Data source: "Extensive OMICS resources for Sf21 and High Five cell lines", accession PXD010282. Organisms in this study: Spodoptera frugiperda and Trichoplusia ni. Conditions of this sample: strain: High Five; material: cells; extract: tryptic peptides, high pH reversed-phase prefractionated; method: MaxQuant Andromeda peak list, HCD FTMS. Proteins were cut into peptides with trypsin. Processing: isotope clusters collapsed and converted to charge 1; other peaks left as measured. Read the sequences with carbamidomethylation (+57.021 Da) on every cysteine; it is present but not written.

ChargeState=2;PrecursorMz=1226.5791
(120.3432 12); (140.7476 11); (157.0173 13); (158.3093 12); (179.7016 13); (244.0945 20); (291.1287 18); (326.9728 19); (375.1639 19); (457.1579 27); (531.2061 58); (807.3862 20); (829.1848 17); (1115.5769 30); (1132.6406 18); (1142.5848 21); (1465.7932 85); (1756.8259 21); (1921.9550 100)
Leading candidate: SADQEPEDDPLLVVHPNYVVDT
How sure: weak
Neutral mass: 2451.144 Da
Peak labels:
y7: 807.3862
y10: 1142.5848
y13: 1465.7932
y17: 1921.9550
b5: 531.2061
internal DQ: 244.0945
internal PNY: 375.1639
internal PEDD: 457.1579